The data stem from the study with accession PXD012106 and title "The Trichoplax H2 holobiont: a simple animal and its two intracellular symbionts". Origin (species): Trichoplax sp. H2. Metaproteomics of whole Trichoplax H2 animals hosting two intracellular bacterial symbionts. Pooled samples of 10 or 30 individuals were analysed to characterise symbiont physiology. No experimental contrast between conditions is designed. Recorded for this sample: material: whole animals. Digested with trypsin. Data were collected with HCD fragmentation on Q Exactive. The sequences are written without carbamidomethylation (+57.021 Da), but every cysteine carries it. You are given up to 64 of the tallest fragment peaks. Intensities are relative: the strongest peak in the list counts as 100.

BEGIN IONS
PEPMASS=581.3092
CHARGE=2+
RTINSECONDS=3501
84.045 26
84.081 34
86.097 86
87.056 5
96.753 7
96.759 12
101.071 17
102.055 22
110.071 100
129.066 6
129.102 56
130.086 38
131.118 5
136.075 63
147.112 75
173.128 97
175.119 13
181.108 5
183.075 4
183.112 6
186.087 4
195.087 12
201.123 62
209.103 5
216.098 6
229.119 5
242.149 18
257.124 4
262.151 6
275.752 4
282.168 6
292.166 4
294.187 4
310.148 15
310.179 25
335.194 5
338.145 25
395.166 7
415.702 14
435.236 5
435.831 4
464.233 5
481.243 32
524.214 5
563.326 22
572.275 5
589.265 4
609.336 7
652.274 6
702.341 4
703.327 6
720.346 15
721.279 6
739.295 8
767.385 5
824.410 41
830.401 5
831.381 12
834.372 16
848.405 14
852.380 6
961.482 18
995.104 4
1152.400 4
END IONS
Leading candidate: SILQQQESTK [99%]
Molecular formula: C48H84N14O19
Theoretical neutral mass: 1160.6037 Da
Share of listed intensity explained: 58%
Backbone bonds with an ion: 6 of 9
Observed mass: 1160.604 Da
Residues the ladder does not order: S1-I2, S8-T9
Peak annotations: y1 at 147.112; y3 at 335.194; y4 at 464.233; y6 at 720.346; y7 at 848.405; y8 at 961.482; y8++ at 481.243; b2 at 201.123; y1-H2O at 129.102; y1-NH3 at 130.086; y6-H2O at 702.341; y6-NH3 at 703.327; y7-H2O at 830.401; y7-NH3 at 831.381; y7-H2O++ at 415.702; b2-H2O at 183.112; a2 at 173.128; internal LQ at 242.149; internal QQ at 257.124; imm E-H2O at 84.045; imm K-NH3 at 84.081; imm L/I at 86.097; imm Q at 101.071; imm E at 102.055